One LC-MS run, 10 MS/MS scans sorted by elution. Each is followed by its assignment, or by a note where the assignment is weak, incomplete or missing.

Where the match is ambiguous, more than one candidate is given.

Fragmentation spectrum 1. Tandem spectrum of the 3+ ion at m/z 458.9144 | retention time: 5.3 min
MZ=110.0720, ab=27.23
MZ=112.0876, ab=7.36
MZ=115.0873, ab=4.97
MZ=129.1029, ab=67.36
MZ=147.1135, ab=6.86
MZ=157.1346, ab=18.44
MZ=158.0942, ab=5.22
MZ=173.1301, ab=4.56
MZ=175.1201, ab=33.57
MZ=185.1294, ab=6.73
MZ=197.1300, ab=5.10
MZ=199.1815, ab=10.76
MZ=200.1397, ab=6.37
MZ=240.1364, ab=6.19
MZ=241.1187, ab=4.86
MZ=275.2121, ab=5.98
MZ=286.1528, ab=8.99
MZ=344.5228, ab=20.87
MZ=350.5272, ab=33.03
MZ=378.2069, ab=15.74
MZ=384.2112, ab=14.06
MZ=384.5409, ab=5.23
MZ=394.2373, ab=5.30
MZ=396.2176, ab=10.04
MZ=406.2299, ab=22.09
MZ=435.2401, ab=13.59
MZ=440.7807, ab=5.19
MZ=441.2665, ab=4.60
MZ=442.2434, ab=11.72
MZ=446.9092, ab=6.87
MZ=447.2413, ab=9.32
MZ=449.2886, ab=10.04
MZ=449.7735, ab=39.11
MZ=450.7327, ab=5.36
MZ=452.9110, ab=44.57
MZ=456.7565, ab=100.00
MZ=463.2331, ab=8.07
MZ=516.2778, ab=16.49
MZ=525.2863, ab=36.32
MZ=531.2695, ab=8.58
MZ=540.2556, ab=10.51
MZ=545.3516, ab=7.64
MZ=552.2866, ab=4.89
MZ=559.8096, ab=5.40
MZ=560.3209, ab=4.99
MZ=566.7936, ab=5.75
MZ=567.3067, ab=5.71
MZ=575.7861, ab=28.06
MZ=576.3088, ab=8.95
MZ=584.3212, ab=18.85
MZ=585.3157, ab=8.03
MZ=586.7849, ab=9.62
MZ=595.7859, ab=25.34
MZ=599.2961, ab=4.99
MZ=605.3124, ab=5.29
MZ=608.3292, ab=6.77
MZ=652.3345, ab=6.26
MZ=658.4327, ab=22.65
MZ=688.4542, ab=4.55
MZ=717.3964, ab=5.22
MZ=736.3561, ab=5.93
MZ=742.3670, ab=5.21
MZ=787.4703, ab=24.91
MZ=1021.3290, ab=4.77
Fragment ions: y1 +R = 175.1201, y6 = 584.3212, y8^2 +AR = 406.2299, y9^2 +T = 456.7565, y10^2 +H = 525.2863, y10^3 = 350.5272, y11^3 +T[Dehydrated] = 378.2069, b4 = 463.2331, b7^2 +TAR = 396.2176, b11^2 = 552.2866, y1-NH3 = 158.0942, y10-H2O^2 = 516.2778, a4 = 435.2401, prec-H2O^3 = 452.9110, imm. H = 110.0720, imm. R-NH3 = 112.0876
Leading candidate: ELT[Dehydrated]HTARPSGAPR [toss-up, 55%] / E[Dehydrated]LTHTARPSGAPR [long shot, 30%]
The site of the modification is ambiguous.
Organism: Acididesulfobacillus acetoxydans

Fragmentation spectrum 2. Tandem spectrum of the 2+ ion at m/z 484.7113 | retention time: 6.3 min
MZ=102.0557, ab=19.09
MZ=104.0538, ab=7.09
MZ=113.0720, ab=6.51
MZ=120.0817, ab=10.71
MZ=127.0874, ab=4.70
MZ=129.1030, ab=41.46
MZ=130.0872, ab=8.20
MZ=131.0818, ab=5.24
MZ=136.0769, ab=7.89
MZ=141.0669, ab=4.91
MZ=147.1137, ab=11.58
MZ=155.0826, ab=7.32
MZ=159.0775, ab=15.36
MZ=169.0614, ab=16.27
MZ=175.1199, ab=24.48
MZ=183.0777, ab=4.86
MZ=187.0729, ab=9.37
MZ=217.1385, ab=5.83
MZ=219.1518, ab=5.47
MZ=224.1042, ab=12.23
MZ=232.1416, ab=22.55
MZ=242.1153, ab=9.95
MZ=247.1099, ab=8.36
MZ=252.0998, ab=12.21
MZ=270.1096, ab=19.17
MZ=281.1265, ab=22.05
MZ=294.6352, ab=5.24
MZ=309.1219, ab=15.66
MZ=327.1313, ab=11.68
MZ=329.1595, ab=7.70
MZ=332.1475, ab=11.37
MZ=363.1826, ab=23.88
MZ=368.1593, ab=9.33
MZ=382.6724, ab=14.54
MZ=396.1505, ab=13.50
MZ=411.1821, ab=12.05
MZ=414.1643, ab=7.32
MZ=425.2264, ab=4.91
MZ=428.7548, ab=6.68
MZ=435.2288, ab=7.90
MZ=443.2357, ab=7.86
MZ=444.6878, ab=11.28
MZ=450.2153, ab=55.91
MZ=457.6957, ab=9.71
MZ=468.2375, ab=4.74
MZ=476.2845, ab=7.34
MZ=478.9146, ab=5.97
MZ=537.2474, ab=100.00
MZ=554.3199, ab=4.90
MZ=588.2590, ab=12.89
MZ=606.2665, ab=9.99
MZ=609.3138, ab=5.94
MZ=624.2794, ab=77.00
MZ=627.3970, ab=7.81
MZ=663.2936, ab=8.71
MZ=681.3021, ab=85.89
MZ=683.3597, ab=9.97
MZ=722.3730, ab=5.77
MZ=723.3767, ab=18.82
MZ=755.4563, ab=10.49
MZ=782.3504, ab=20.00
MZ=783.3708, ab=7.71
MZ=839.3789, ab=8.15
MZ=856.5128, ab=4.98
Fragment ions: y1 +R = 175.1199, y2 +G = 232.1416, y3 +M = 363.1826, y4 +S = 450.2153, y5 +S = 537.2474, y6 +S = 624.2794, y7 +G = 681.3021, y8 +T = 782.3504, y9 +G = 839.3789, b2 +EG = 187.0729, y6-H2O = 606.2665, y7-H2O = 663.2936, y7-H2O^2 = 332.1475, y8-H2O^2 = 382.6724, y9-H2O^2 = 411.1821, b2-H2O = 169.0614, b3-H2O = 270.1096, b4-H2O = 327.1313, b5-H2O = 414.1643, a1 = 102.0557, a2 = 159.0775, imm. M = 104.0538
Leading candidate: EGTGSSSMGR [near certain, 99%]
Molecular formula: C35H61N13O17S
Calculated mass: 967.4029 Da
Cleavages seen: 9 of 9
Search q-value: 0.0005
Organism: Acididesulfobacillus acetoxydans

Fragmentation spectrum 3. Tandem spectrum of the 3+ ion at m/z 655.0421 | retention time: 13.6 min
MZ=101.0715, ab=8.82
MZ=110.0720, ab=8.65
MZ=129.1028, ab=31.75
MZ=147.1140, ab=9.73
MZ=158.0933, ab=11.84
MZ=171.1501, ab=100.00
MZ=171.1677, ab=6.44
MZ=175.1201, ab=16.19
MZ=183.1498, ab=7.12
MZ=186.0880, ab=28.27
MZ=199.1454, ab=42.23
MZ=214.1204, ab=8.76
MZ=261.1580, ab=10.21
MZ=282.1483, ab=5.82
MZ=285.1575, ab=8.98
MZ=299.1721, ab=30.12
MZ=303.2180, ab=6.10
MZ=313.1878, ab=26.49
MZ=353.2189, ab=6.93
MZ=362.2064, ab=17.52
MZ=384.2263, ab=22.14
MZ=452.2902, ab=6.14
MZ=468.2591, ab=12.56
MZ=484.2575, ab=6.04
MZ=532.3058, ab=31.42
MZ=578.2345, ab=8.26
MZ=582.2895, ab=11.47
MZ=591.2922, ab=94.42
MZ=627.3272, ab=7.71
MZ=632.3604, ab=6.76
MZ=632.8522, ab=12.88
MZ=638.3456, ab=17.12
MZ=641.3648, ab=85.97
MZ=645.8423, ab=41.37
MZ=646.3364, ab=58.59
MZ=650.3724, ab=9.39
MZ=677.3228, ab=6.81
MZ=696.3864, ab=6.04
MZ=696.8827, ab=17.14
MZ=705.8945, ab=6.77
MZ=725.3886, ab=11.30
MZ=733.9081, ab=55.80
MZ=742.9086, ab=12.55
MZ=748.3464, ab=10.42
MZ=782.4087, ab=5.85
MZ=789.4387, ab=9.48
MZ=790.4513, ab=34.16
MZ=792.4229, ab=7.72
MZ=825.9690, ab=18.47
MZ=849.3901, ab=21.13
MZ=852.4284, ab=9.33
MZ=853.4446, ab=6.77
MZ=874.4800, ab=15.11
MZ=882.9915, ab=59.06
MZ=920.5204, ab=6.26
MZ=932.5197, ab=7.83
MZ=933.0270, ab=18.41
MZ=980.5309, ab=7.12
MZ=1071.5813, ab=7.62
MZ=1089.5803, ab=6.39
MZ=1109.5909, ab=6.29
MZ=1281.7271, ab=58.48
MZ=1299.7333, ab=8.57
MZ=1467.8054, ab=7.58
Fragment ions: none made
Leading candidate: no peptide assigned

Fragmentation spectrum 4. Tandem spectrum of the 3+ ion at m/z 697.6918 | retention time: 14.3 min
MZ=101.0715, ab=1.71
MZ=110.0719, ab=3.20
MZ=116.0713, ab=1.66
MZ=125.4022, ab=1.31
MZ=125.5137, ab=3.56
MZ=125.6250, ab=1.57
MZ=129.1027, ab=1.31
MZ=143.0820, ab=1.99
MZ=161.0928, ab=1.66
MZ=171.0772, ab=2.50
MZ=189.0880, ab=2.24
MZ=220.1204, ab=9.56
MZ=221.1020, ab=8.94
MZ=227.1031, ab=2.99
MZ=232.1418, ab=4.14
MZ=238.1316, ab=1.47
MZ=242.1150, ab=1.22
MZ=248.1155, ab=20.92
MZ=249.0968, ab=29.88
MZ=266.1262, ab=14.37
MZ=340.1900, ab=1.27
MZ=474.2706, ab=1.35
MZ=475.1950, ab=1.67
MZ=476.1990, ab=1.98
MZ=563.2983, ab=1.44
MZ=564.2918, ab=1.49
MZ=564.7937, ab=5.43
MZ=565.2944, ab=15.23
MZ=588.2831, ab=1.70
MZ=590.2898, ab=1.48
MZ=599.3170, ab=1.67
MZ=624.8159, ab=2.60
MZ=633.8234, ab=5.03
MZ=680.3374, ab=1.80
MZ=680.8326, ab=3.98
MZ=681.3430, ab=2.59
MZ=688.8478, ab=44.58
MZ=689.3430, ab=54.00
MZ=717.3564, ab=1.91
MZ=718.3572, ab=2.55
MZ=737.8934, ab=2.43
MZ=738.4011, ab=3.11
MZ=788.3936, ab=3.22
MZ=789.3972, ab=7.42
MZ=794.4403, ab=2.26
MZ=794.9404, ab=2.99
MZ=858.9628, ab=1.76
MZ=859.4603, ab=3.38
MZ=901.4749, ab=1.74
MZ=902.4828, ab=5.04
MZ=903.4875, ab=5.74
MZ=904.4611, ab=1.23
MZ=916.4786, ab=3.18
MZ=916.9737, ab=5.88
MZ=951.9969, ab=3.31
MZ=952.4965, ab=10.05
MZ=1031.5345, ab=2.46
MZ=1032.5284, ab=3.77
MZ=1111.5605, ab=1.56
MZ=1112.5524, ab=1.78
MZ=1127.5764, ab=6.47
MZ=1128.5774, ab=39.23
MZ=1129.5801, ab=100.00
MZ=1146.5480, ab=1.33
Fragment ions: y11^2 = 624.8159, y13^2 +II = 737.8934, y14^2 +I = 794.4403, y15^2 +E = 858.9628, y16^2 +D = 916.4786, y17^2 +A = 951.9969, b2 +ST = 189.0880, b17^2 = 901.4749, b2-H2O = 171.0772, b3-H2O = 242.1150, a2 = 161.0928, imm. Q = 101.0715, y13^2+i = 738.4011, y14^2+i = 794.9404, y15^2+i = 859.4603, y16^2+i = 916.9737
Leading candidate: STADEIIIRGDDGTTQKN[Deamidated]R [toss-up, 40%] / STADEIIIRGDDGTTQ[Deamidated]KNR [long shot, 20%] / STADEIIIRGDDGTTQKNR[Deamidated] [long shot, 10%]
The site of the modification is ambiguous.

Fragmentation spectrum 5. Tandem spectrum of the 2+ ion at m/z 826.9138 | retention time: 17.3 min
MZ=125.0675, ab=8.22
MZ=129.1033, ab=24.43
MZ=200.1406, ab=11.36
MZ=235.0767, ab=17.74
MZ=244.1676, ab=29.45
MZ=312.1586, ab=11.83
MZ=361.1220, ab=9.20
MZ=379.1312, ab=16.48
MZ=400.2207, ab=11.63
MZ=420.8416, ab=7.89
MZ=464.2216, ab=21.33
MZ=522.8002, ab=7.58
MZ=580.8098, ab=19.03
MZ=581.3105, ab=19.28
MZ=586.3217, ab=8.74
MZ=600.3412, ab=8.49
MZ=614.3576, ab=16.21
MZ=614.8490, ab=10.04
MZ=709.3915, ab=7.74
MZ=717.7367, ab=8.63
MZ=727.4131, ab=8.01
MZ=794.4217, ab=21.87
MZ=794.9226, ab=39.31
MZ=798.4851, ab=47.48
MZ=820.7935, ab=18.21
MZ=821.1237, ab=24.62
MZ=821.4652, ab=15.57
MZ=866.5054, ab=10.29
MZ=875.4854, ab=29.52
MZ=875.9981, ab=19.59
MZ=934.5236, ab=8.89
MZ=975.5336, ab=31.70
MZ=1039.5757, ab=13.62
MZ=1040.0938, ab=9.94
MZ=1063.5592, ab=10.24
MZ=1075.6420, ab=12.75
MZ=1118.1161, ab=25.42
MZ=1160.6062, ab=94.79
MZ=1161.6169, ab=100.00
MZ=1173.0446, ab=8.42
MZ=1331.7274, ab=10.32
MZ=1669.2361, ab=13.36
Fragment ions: y7 = 934.5236, y8 +E = 1063.5592, y9 +P = 1160.6062, y9^2 = 580.8098, b2 +M[Oxidation]S = 235.0767, b4 +SG = 379.1312, b4-H2O = 361.1220, y9^2+i = 581.3105, y9+i = 1161.6169
Leading candidate: M[Oxidation]SSGLPEENKQFLR via the M+1 peak [very likely, 90%]
Molecular formula: C70H114N20O24S
Calculated mass: 1650.8036 Da
Cleavages seen: 5 of 13
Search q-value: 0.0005
Organism: Acididesulfobacillus acetoxydans

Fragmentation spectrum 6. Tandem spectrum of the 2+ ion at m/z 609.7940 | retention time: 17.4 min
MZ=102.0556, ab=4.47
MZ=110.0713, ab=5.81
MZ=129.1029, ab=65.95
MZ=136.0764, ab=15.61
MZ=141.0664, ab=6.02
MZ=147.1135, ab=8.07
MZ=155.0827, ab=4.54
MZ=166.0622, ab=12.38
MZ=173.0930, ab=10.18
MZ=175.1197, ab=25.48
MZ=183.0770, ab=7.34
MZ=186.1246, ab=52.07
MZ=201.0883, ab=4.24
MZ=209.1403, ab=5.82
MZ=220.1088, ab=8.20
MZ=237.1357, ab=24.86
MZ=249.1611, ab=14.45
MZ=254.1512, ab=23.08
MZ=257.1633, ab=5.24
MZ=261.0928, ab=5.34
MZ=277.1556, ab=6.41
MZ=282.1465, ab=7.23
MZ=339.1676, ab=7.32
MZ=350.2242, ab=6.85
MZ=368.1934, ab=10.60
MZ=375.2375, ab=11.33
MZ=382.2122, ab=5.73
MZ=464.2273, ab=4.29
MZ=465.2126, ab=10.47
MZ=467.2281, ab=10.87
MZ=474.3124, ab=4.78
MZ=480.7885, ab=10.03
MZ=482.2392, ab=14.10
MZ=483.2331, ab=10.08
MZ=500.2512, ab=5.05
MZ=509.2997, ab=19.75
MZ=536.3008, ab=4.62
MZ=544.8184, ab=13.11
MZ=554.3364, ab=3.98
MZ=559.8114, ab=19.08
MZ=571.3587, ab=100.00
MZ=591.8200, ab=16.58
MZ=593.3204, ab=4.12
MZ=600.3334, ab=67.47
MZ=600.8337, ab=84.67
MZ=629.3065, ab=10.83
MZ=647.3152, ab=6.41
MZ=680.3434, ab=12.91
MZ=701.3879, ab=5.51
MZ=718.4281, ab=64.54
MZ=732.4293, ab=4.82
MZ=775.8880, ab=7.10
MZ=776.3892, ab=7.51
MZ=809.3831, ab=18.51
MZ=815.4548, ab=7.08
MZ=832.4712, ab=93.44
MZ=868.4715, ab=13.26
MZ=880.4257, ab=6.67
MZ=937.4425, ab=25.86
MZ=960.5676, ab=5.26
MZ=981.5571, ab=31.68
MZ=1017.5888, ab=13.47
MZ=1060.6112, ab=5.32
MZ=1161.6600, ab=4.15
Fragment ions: y1 +R = 175.1197, y3 +YE = 467.2281, y5 +NV = 680.3434, y6 +E = 809.3831, y7 +A = 880.4257, y8 +G = 937.4425, b3 +N[Ammonia-loss]AL = 282.1465, b4 +G = 339.1676, a2 = 141.0664, a3 = 254.1512, imm. E = 102.0556, imm. Y = 136.0764
Leading candidate: N[Ammonia-loss]ALGAENVYER [toss-up, 40%]

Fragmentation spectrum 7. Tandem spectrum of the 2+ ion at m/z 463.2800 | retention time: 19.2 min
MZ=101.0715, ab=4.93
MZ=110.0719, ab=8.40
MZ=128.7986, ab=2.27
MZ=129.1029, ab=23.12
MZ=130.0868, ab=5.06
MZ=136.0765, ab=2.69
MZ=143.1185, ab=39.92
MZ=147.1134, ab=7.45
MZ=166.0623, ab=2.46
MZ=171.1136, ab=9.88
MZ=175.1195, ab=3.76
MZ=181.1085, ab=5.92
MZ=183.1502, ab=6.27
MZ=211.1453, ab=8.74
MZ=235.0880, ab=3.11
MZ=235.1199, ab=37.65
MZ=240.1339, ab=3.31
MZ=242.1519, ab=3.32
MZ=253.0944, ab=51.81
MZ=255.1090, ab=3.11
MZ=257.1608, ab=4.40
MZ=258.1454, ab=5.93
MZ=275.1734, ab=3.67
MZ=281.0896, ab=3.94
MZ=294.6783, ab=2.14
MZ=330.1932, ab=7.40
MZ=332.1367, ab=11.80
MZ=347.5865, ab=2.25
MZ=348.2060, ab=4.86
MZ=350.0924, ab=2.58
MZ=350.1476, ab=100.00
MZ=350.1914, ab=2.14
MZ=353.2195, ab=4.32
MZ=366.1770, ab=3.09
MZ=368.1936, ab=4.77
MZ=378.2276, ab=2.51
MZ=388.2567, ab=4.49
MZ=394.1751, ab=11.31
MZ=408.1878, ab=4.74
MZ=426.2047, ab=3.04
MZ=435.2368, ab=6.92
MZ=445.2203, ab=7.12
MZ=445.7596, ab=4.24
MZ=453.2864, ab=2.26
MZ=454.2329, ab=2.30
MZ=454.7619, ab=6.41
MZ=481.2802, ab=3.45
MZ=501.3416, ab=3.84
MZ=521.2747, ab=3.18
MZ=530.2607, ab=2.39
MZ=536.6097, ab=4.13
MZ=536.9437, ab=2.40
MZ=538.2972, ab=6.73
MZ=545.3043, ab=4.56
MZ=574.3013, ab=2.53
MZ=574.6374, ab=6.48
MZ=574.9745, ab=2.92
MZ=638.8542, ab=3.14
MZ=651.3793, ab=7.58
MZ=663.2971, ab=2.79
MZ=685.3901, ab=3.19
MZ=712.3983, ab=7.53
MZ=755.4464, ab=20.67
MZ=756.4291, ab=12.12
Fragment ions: y1 +K = 147.1134, y2 +Q = 275.1734, y3 +L = 388.2567, y4 +I = 501.3416, y7 +AS[Dehydrated]N = 755.4464, y7^2 = 378.2276, b2 +GL = 171.1136, b3 +A = 242.1519, b6 +S[Dehydrated]NI = 538.2972, b7 +L = 651.3793, y1-H2O = 129.1029, y1-NH3 = 130.0868, y2-H2O = 257.1608, y2-NH3 = 258.1454, b5-NH3 = 408.1878, b6-NH3 = 521.2747, a2 = 143.1185, prec-NH3^2 = 454.7619, internal-AS[Dehydrated]N = 255.1090, internal-LAS[Dehydrated]N = 368.1936, imm. Q = 101.0715
Leading candidate: GLAS[Dehydrated]NILQK [very likely, 85%]
Molecular formula: C41H72N12O12
Calculated mass: 924.5393 Da
Cleavages seen: 6 of 8
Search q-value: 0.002
Organism: Acididesulfobacillus acetoxydans

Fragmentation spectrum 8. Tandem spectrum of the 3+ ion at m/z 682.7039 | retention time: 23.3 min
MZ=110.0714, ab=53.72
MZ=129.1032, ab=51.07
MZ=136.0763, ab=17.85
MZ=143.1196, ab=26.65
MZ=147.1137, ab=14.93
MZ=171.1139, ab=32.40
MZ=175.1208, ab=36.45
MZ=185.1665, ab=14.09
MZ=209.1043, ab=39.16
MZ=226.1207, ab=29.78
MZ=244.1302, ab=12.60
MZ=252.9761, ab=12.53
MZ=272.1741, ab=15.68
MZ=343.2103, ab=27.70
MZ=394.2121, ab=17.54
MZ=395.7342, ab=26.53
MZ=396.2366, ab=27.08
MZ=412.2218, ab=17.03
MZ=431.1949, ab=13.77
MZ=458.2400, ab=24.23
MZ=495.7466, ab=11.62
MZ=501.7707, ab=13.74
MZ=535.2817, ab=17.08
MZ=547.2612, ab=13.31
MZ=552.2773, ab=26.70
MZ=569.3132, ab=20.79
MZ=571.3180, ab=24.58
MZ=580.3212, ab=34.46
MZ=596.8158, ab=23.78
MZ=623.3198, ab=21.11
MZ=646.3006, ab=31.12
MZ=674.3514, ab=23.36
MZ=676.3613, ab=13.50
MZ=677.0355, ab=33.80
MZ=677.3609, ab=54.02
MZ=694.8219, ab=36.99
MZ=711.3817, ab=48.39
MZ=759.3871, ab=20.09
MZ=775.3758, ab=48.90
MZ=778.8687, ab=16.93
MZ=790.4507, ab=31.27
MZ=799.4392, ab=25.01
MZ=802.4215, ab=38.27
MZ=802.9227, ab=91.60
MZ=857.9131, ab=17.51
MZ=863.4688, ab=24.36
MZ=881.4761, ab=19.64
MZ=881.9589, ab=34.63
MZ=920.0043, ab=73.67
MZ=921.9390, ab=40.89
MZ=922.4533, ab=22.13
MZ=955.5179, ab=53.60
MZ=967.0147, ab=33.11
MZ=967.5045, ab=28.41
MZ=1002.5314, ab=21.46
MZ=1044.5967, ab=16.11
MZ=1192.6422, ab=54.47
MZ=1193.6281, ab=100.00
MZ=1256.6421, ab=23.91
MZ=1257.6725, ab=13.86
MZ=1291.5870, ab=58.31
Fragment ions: y1 +K = 147.1137, y6 = 676.3613, y8 +KY = 967.5045, y11 +PAG = 1192.6422, y11^2 = 596.8158, y15^2 = 802.9227, y17^2 +GT = 881.9589, y19^2 +GI = 967.0147, b2 +IG = 171.1139, y1-H2O = 129.1032, b14-NH3^2 = 677.3609, a2 = 143.1196, prec-NH3^3 = 677.0355, internal-PAG = 226.1207, imm. Y = 136.0763
Leading candidate: IGIGTPQ[Deamidated]SVPAGKYAEESLK [likely, 70%] / IGIGTPQSVPAGKYAEESLK via the M+1 peak [long shot, 10%]
Either deamidation, or the instrument picked a heavier isotope.

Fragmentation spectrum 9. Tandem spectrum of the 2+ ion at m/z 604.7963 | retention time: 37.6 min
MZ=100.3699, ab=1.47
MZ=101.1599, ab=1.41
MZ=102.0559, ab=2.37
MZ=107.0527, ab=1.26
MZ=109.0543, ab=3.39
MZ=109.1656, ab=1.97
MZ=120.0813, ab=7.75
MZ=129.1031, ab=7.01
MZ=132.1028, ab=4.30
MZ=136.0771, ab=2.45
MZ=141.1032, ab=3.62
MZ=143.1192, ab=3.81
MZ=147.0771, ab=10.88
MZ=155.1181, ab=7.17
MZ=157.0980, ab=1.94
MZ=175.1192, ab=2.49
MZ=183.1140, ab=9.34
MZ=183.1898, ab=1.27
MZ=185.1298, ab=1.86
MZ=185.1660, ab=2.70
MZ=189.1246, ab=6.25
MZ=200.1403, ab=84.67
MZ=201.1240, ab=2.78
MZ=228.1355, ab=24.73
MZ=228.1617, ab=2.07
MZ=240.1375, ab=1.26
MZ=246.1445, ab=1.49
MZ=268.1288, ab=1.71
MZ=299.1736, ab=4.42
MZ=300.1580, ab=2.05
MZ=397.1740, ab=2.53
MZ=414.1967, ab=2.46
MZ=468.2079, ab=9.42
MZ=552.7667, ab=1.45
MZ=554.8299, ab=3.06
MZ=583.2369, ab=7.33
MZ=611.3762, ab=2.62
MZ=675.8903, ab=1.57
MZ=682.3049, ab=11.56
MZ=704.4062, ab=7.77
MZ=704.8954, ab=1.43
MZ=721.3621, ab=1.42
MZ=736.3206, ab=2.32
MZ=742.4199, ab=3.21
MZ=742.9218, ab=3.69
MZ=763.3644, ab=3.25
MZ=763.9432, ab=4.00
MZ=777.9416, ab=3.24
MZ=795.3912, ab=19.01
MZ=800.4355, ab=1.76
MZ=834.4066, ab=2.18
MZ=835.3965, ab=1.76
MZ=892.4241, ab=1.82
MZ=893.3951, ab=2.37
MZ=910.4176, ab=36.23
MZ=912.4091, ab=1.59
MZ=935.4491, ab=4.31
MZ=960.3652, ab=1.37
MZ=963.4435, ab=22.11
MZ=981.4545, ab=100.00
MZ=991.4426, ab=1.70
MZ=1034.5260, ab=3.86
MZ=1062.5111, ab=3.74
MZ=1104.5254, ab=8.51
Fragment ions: y2 +GA = 147.0771, y3 +V = 246.1445, y4 +E[Cation:Na] = 397.1740, y5 +A = 468.2079, y6 +D = 583.2369, y7 +V = 682.3049, y8 +L = 795.3912, y9 +D = 910.4176, y10 +A = 981.4545, b2 +NI = 228.1355, b3 +A = 299.1736, b4 +D = 414.1967, b9 = 963.4435, b10 +V = 1062.5111, a2 = 200.1403, a9 = 935.4491, internal-VG-CO = 129.1031, internal-VG = 157.0980, internal-IA = 185.1298, internal-IAD = 300.1580
Leading candidate: NIADLVDAEVGA, carrying a sodium ion in place of a proton (+21.982 Da) at an undetermined site [very likely, 90%]
Organism: Acididesulfobacillus acetoxydans

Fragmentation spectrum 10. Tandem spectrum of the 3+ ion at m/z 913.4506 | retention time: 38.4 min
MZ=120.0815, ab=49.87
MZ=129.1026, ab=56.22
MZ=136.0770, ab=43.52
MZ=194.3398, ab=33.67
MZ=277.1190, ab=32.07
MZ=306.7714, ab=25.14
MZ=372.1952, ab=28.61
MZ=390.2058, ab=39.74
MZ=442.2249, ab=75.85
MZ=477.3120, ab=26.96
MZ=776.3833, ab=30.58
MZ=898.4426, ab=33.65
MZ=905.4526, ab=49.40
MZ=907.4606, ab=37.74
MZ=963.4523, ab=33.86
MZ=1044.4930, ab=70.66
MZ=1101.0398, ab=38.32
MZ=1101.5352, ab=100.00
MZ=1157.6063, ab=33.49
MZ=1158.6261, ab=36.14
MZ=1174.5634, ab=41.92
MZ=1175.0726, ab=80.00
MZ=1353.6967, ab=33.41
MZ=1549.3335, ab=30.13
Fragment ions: y7^2 = 442.2249, y16^2 = 905.4526, y18^2 +YD = 1044.4930, y19^2 +L = 1101.0398, y20^2 +F = 1174.5634, b2 +EF = 277.1190, b3 +L = 390.2058, b3-H2O = 372.1952, b13-NH3^2 = 776.3833, imm. F = 120.0815, imm. Y = 136.0770, y19^2+i = 1101.5352, y20^2+i = 1175.0726
Leading candidate: EFLFLYDIKMGNPNGDPDENRPR via the M+1 peak [very likely, 90%]
Molecular formula: C121H181N33O38S
Calculated mass: 2736.2966 Da
Cleavages seen: 6 of 22
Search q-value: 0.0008
Organism: Acididesulfobacillus acetoxydans

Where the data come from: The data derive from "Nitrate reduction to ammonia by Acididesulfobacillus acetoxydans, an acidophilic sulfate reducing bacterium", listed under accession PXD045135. Sample origin: Acididesulfobacillus acetoxydans. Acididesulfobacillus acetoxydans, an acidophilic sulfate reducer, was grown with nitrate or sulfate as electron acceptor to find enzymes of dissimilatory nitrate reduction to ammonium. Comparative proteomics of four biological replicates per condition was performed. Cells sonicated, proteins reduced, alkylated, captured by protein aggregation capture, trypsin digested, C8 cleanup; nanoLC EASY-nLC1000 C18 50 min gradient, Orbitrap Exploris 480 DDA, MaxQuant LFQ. Sample conditions: strain: DSM 29876; material: cells; medium: anoxic basal medium with glycerol and yeast extract; time: mid-exponential phase; treatment: sulfate as electron acceptor (20 mM sulfate). The digest was prepared with trypsin. Instrument: Orbitrap Exploris 480, HCD.